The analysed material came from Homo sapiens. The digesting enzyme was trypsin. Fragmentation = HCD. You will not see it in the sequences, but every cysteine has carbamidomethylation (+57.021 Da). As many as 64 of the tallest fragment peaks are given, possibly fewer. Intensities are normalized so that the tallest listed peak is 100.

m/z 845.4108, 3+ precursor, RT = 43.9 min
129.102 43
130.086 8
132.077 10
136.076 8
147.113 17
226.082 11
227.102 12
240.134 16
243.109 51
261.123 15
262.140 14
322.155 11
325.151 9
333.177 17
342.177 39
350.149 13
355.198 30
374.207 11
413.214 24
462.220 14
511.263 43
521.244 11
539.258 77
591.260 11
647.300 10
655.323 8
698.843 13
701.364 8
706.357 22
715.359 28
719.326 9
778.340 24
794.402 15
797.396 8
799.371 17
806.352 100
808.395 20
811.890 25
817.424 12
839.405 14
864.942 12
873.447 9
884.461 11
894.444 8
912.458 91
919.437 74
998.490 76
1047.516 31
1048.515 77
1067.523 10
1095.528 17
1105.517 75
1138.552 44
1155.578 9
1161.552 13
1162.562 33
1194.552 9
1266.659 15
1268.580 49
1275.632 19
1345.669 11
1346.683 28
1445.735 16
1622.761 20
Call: GSISGHPYLPEKYWLSQEEADK, very high
Molecular formula: C115H168N28O37 | Precursor mass error: -0.8 ppm | Neutral mass: 2533.211 Da
Identified fragments: 129.102: y1-H2O, 130.086: y1-NH3, 136.076: Imm-Y, 147.113: y1, 227.102: PE internal, 240.134: b3-H2O, 261.123: PY internal, 262.140: y2, 322.155: YW-CO internal, 333.177: y3, 350.149: YW internal, 355.198: PEK internal, 374.207: PYL internal, 462.220: y4, 511.263: a6, 521.244: b6-H2O, 539.258: b6, 591.260: y5, 698.843: y11++, 706.357: b13-H2O++, 715.359: b13++, 719.326: y6, 797.396: y20+++, 799.371: b8, 806.352: y7, 808.395: b14++, 811.890: y13++, 817.424: PEKYWL internal, 839.405: precursor-H2O+++, 864.942: b15++, 884.461: a9, 894.444: b9-H2O, 912.458: b9, 919.437: y8, 998.490: y16++, 1095.528: y18++, 1105.517: y9, 1138.552: b11, 1194.552: b21++, 1266.659: b12, 1268.580: y10, 1622.761: y13